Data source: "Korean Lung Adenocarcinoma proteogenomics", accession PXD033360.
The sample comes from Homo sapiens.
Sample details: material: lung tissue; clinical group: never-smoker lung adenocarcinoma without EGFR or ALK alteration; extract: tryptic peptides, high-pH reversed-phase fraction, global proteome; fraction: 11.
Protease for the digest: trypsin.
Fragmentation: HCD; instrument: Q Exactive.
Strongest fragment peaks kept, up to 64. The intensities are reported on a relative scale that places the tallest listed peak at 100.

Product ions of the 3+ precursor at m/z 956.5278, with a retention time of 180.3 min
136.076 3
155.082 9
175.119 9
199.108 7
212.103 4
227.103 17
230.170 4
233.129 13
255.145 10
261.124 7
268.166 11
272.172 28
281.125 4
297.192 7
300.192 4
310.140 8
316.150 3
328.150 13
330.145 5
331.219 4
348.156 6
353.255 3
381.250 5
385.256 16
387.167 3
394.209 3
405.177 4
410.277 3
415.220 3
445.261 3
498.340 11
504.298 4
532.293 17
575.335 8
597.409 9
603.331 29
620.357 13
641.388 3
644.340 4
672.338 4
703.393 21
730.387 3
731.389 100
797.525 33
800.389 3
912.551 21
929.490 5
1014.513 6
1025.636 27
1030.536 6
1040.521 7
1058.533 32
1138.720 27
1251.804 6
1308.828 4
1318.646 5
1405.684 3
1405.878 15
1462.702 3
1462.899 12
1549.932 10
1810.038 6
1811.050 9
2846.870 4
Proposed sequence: (tmt)-TGGSAQPETPYSGPGLLIDSLVLLPR
Estimated probability: 0.98
Formula: C126[13C]4H212N31[15N]O40
Monoisotopic mass: 2866.5643 Da
Precursor mass error: -1.0 ppm
Observed mass: 2866.562 Da
Residues whose order the peaks leave open: P7-T9, P10-Y11, S20-L21
Fragment assignments: immonium Y 136.076 | GP internal 155.082 | y1 175.119 | TP internal 199.108 | GPG internal 212.103 | PE internal 227.103 | cleaved tag 230.170 | PY-CO internal 233.129 | y2-NH3 255.145 | PY internal 261.124 | PGL internal 268.166 | y2 272.172 | SLV internal 300.192 | PET-H2O internal 310.140 | IDS internal 316.150 | PET internal 328.150 | PYS-H2O internal 330.145 | b1 331.219 | PYS internal 348.156 | PGLL internal 381.250 | y3 385.256 | PYSG internal 405.177 | DSLV internal 415.220 | b3 445.261 | y4 498.340 | a4 504.298 | b4 532.293 | a5 575.335 | y5 597.409 | b5 603.331 | a6 703.393 | b6 731.389 | y7 797.525 | y8 912.551 | y9 1025.636 | a9 1030.536 | b9-H2O 1040.521 | b9 1058.533 | y10 1138.720 | y11 1251.804 | y12 1308.828 | b11 1318.646 | b12 1405.684 | y13 1405.878 | b13 1462.702 | y14 1462.899 | y15 1549.932 | y17 1810.038 | y17 isotope 1811.050